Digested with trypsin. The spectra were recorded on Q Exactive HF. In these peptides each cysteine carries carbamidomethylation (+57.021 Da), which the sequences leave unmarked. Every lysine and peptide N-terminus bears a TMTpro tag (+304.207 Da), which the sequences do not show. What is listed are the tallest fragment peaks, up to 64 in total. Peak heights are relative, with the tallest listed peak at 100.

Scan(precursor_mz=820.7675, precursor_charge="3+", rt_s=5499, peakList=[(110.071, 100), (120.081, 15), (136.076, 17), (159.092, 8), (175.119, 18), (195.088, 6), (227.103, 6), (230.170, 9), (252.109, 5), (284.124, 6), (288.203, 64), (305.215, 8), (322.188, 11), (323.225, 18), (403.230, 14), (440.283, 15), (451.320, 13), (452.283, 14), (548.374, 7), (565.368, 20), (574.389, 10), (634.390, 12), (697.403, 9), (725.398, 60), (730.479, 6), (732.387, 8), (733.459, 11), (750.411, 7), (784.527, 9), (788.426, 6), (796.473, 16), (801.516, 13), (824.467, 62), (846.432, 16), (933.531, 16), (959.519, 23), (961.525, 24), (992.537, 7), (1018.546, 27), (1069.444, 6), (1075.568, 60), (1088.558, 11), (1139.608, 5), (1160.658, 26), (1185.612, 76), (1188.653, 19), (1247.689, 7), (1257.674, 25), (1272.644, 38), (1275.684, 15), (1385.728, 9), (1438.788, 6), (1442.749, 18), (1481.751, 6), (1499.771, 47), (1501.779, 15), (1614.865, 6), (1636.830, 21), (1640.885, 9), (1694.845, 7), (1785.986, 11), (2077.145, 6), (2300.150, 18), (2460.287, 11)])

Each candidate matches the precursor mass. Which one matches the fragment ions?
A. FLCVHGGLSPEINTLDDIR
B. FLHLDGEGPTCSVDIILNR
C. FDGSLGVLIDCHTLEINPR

A, namely FLCVHGGLSPEINTLDDIR.

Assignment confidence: 99%
Peak assignments:
m/z 175.119: y1
m/z 288.203: y2
m/z 403.230: y3
m/z 732.387: y6
m/z 846.432: y7
m/z 959.519: y8
m/z 1088.558: y9
m/z 1185.612: y10
m/z 1272.644: y11
m/z 1385.728: y12
m/z 1442.749: y13
m/z 1499.771: y14
m/z 1636.830: y15
m/z 452.283: b1
m/z 565.368: b2
m/z 725.398: b3
m/z 824.467: b4
m/z 961.525: b5
m/z 1018.546: b6
m/z 1075.568: b7
m/z 1188.653: b8
m/z 1275.684: b9
m/z 1501.779: b11
m/z 1614.865: b12
m/z 1481.751: y14-H2O
m/z 1257.674: b9-H2O
m/z 697.403: a3
m/z 796.473: a4
m/z 933.531: a5
m/z 1160.658: a8
m/z 1247.689: a9
m/z 2460.287: parent
m/z 195.088: int(HG)
m/z 227.103: int(PE)
m/z 252.109: int(HGG)
m/z 110.071: immonium H
m/z 120.081: immonium F
m/z 305.215: cleaved tag